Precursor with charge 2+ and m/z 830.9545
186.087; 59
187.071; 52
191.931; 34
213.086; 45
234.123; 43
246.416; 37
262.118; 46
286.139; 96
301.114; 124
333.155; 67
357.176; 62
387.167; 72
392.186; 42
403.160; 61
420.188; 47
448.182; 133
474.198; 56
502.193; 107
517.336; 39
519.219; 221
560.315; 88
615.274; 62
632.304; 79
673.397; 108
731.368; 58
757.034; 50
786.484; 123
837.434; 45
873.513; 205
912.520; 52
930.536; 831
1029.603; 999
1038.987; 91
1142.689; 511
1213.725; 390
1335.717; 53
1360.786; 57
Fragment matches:
560.315: y5
673.397: y6
786.484: y7
873.513: y8
930.536: y9
1029.603: y10
1142.689: y11
1213.725: y12
1360.786: y13
187.071: b2
301.114: b3
448.182: b4
519.219: b5
632.304: b6
731.368: b7
912.520: y9-H2O
502.193: b5-NH3
615.274: b6-NH3
420.188: a4
186.087: internal-AN
234.123: internal-NF-CO
262.118: internal-NF
333.155: internal-ANF
Proposed peptide: DANFAIVGSLLNTVAR (prob. 0.99)
Modifications: none | Monoisotopic mass: 1659.8944 Da | Precursor error: +0.0 ppm | Intensity explained: 85% | Bond coverage: 10 of 15 | Source protein: Small conjugating protein ligase-like protein (CTHT_0057760, G0SCM5) | Residues: 453-468

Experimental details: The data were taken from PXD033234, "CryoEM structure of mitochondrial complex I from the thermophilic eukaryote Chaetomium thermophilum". The biological source of the sample is Thermochaetoides thermophila. Experimental condition: material: purified mitochondrial complex I. The proteins were cleaved with trypsin. Instrument: Orbitrap Fusion Lumos, HCD.